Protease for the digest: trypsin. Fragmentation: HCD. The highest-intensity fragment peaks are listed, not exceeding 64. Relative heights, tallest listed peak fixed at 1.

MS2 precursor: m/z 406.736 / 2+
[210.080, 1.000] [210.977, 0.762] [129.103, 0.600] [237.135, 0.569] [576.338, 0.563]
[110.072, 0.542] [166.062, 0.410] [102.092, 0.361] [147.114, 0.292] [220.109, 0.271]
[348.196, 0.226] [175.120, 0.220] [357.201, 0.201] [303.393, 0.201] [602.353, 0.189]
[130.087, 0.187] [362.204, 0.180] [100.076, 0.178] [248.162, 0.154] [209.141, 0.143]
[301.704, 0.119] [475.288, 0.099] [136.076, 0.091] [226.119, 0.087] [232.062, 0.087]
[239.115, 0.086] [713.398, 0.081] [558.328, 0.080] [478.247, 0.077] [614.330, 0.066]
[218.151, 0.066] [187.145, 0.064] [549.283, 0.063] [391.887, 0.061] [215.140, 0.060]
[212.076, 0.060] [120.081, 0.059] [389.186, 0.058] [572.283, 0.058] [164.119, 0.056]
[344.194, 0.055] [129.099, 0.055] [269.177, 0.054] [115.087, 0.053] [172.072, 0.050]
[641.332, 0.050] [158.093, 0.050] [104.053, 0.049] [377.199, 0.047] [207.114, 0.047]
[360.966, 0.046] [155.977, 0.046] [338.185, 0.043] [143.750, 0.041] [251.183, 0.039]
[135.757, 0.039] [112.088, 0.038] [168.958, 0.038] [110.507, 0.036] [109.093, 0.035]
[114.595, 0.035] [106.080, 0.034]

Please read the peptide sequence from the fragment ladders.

Precursor record: m/z 406.736 | charge 2+ | neutral mass 811.457 Da.

Beginning at water plus a proton (19.018), read the y ions from the C-terminus:
y1 147.114: +128.096 = K
y2 248.162: +101.048 = T
y3 362.204: +114.042 = N
y4 475.288: +113.084 = L/I
y5 576.338: +101.050 = T
y6 713.398: +137.060 = H
Final y -> MH+: 99.07 = V

b series, read from the N-terminus, beginning at a proton (1.007):
b2 237.135: +236.128 = a gap, perhaps H + V
b3 338.185: +101.050 = T

The peptide comes out as VHTINTK, calculated mass 811.455 Da. Note that the steps do not separate L from I.

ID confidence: almost certain, 99%
Assigned peaks:
147.114 y1
248.162 y2
362.204 y3
475.288 y4
576.338 y5
713.398 y6
357.201 y6++
237.135 b2
338.185 b3
129.103 y1-H2O
130.087 y1-NH3
344.194 y3-H2O
558.328 y5-H2O
348.196 y6-H2O++
209.141 a2
110.072 imm H